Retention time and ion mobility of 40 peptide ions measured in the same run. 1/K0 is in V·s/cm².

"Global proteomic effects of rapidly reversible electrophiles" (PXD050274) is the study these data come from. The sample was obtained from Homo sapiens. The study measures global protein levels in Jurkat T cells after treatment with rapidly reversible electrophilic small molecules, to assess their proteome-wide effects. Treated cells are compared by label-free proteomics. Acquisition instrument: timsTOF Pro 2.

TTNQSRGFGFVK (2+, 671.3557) RT 23.8 min; 1/K0 = 0.976
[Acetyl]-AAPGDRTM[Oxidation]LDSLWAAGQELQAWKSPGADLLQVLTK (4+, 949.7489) RT 48.1 min; 1/K0 = 0.985
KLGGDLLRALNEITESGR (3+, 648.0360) RT 46.5 min; 1/K0 = 0.960
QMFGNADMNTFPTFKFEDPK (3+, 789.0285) RT 40.4 min; 1/K0 = 0.946
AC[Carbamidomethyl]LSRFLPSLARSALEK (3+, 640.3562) RT 36.4 min; 1/K0 = 0.900
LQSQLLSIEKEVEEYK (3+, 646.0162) RT 39.1 min; 1/K0 = 0.922
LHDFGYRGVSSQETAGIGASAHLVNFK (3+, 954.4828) RT 31.6 min; 1/K0 = 1.171
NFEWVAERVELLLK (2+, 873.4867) RT 49.4 min; 1/K0 = 1.143
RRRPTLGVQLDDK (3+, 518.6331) RT 19.3 min; 1/K0 = 0.770
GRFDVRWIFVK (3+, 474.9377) RT 37.2 min; 1/K0 = 0.758
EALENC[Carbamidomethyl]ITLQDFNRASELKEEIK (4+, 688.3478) RT 35.7 min; 1/K0 = 0.904
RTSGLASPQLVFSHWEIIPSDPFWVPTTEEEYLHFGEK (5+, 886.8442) RT 49.3 min; 1/K0 = 1.105
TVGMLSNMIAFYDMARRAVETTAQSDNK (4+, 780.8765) RT 51.3 min; 1/K0 = 0.913
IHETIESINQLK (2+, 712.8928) RT 26.3 min; 1/K0 = 0.997
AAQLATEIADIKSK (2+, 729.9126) RT 28.9 min; 1/K0 = 1.033
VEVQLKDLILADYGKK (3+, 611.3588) RT 36.2 min; 1/K0 = 0.881
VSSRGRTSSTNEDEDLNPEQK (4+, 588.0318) RT 16.2 min; 1/K0 = 0.846
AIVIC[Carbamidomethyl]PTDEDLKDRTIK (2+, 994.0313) RT 27.7 min; 1/K0 = 1.131
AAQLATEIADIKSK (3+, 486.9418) RT 28.9 min; 1/K0 = 0.776
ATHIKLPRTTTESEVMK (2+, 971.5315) RT 21.9 min; 1/K0 = 1.149
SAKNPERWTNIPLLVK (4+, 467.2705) RT 33.0 min; 1/K0 = 0.818
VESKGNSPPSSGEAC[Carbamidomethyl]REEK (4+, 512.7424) RT 12.4 min; 1/K0 = 0.809
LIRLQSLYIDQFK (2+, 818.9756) RT 38.2 min; 1/K0 = 1.090
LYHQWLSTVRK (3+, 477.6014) RT 24.3 min; 1/K0 = 0.774
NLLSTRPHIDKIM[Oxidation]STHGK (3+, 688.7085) RT 25.6 min; 1/K0 = 0.995
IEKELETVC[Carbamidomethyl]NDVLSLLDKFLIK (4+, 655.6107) RT 56.7 min; 1/K0 = 0.898
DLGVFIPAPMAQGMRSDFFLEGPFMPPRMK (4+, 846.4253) RT 51.9 min; 1/K0 = 1.027
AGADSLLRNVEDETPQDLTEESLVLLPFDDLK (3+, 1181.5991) RT 52.8 min; 1/K0 = 1.088
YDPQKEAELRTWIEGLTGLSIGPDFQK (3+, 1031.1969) RT 48.9 min; 1/K0 = 1.033
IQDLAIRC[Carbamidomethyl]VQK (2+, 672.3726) RT 23.7 min; 1/K0 = 0.977
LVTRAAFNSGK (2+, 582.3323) RT 35.9 min; 1/K0 = 0.940
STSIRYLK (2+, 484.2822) RT 20.0 min; 1/K0 = 0.827
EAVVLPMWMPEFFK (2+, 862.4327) RT 54.0 min; 1/K0 = 1.044
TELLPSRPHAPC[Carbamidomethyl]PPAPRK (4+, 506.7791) RT 21.9 min; 1/K0 = 0.841
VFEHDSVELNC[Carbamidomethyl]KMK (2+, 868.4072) RT 23.1 min; 1/K0 = 1.099
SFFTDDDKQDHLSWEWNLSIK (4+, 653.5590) RT 41.8 min; 1/K0 = 0.871
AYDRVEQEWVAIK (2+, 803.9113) RT 30.8 min; 1/K0 = 1.070
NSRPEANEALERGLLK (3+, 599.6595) RT 24.7 min; 1/K0 = 0.879
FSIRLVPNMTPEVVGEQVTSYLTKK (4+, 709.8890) RT 45.4 min; 1/K0 = 0.976
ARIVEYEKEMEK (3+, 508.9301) RT 21.0 min; 1/K0 = 0.787